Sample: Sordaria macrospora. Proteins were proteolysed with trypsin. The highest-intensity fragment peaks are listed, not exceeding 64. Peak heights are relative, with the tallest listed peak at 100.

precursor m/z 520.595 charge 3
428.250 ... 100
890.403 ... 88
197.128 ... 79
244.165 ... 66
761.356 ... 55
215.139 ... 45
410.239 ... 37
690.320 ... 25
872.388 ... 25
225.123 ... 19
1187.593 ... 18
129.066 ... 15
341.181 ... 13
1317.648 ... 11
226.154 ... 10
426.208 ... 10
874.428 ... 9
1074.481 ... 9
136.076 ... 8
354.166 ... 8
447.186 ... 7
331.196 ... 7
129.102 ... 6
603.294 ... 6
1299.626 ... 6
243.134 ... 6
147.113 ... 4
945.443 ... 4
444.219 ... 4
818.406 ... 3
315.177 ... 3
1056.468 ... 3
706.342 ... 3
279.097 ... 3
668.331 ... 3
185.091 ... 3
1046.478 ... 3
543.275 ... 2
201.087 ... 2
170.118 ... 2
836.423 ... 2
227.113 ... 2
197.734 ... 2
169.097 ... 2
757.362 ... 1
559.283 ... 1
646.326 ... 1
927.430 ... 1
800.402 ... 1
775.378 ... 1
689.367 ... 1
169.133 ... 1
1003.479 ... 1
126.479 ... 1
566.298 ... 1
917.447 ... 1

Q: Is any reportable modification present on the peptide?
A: Modifications to report: none.

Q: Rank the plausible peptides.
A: EIEASRPAYDPSPK
Estimated confidence: 99%
Not ruled out: none found

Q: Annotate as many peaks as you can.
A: y1-H2O (129.102); imm(Y) (136.076); y1 (147.113); internal PA (169.097); internal PS (185.091); internal EA (201.087); a2 (215.139); b2-H2O (225.123); y2-H2O (226.154); b2 (243.134); y2 (244.165); internal YD (279.097); internal ASR (315.177); y3 (331.196); b3-H2O (354.166); y4-H2O (410.239); y4 (428.250); internal EASR (444.219); internal PAYD (447.186); y5 (543.275); y10++ (559.283); b6-H2O (668.331); y6 (706.342); b8-H2O (836.423); y8 (874.428); y12-H2O (1299.626); y12 (1317.648)

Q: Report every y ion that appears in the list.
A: y1, y2, y3, y4, y5, y6, y8, y10 and y12.